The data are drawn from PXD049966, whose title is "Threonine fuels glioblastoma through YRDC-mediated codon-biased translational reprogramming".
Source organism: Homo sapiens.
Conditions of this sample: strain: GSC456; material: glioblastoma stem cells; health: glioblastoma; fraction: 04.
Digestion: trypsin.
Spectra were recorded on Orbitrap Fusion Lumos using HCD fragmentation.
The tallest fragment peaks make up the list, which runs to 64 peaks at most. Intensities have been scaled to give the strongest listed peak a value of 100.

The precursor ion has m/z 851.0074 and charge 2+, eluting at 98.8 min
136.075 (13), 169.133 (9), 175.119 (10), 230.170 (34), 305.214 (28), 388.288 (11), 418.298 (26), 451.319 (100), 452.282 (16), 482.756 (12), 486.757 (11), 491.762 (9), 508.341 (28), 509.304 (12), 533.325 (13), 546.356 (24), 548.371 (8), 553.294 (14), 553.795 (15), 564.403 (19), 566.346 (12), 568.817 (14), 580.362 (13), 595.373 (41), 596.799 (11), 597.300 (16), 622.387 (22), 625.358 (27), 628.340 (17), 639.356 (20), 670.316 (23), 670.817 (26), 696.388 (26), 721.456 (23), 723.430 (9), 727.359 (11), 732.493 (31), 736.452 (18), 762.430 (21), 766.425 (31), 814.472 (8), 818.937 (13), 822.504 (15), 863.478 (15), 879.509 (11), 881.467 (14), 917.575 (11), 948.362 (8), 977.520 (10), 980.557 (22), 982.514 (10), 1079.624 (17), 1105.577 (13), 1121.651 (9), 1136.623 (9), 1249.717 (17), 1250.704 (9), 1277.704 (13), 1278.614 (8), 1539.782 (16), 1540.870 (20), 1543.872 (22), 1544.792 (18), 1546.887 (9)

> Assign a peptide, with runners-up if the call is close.
(tmtpro)-FGIVTIGEEK(tmtpro) 99%

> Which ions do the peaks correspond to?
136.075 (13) ?, 169.133 (9) ?, 175.119 (10) ?, 230.170 (34) ?, 305.214 (28) tag ion, 388.288 (11) ?, 418.298 (26) ?, 451.319 (100) y1, 452.282 (16) b1, 482.756 (12) ?, 486.757 (11) ?, 491.762 (9) ?, 508.341 (28) ?, 509.304 (12) b2, 533.325 (13) ?, 546.356 (24) ?, 548.371 (8) ?, 553.294 (14) ?, 553.795 (15) ?, 564.403 (19) ?, 566.346 (12) ?, 568.817 (14) ?, 580.362 (13) y2, 595.373 (41) ?, 596.799 (11) ?, 597.300 (16) ?, 622.387 (22) b3, 625.358 (27) ?, 628.340 (17) ?, 639.356 (20) ?, 670.316 (23) ?, 670.817 (26) ?, 696.388 (26) ?, 721.456 (23) b4, 723.430 (9) ?, 727.359 (11) ?, 732.493 (31) ?, 736.452 (18) ?, 762.430 (21) ?, 766.425 (31) y4, 814.472 (8) ?, 818.937 (13) ?, 822.504 (15) b5, 863.478 (15) ?, 879.509 (11) y5, 881.467 (14) ?, 917.575 (11) b6-18, 948.362 (8) ?, 977.520 (10) ?, 980.557 (22) y6, 982.514 (10) ?, 1079.624 (17) y7, 1105.577 (13) ?, 1121.651 (9) b8, 1136.623 (9) ?, 1249.717 (17) ?, 1250.704 (9) b9, 1277.704 (13) ?, 1278.614 (8) ?, 1539.782 (16) ?, 1540.870 (20) ?, 1543.872 (22) ?, 1544.792 (18) ?, 1546.887 (9) ?

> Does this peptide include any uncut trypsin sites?
None.

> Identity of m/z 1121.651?
m/z: 1121.651 | Ion: b8 | Description: the first 8 residues (FGIVTIGE), charge 1+

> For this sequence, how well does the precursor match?
Theory gives m/z 851.0076; the error is then -0.2 ppm.